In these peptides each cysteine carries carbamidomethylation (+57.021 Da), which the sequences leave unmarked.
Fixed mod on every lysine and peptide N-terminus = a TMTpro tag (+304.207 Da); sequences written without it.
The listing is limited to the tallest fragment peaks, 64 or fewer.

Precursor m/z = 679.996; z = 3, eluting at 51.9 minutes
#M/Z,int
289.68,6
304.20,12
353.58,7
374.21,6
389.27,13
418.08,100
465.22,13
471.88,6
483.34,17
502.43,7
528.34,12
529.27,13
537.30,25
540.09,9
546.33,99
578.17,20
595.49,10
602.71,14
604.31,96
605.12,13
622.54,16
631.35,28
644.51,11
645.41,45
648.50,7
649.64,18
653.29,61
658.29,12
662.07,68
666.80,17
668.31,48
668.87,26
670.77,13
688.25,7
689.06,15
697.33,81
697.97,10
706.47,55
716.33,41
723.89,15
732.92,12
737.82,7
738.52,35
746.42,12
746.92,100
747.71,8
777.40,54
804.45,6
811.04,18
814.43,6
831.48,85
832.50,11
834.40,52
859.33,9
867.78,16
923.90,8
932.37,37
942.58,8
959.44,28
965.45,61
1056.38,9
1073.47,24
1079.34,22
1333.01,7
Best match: CLQAGMNQDAVQNER 99%
Modifications: only the fixed ones; Calculated mass: 2036.9692 Da; Cleavages seen: 14 of 14; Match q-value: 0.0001; From protein: Photoreceptor-specific nuclear receptor (Nr2e3, Q9QXZ7); Species: Mus musculus; Precursor neutral mass: 2036.966 Da; Residues the ladder does not order: none
Annotation: y_2 (304.20) | y_3 (418.08) | y_4 (546.33) | y_5 (645.41) | y_6 (716.33) | y_7 (831.48) | y_8 (959.44) | y_9 (1073.47) | y_9^2+ (537.30) | y_10^2+ (602.71) | y_11^2+ (631.35) | y_12^2+ (666.80) | b_1 (465.22) | b_2 (578.17) | b_2^2+ (289.68) | b_3 (706.47) | b_4 (777.40) | b_4^2+ (389.27) | b_5 (834.40) | b_6 (965.45) | b_6^2+ (483.34) | b_7 (1079.34) | b_7^2+ (540.09) | b_8^2+ (604.31) | b_9^2+ (662.07) | b_10^2+ (697.33) | b_11^2+ (746.92) | b_12^2+ (811.04) | b_13^2+ (867.78) | b_14^2+ (932.37) | y_4-NH3 (529.27) | y_7-NH3 (814.43) | b_8-H2O^2+ (595.49) | b_11-H2O^2+ (737.82) | y_9-H2O^2+ or y_4-H2O (528.34) | y_7 isotope (832.50)

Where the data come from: The sample under study is from Mus musculus. Conditions of this sample: material: retina; mixed conditions: nine mouse strains at 4, 12 and 18 months, both sexes, plus pooled carrier channel. Digestion enzyme: trypsin. Precursors were fragmented using CID; instrument: Orbitrap Eclipse. Expect fragment mass errors of up to 0.5 m/z.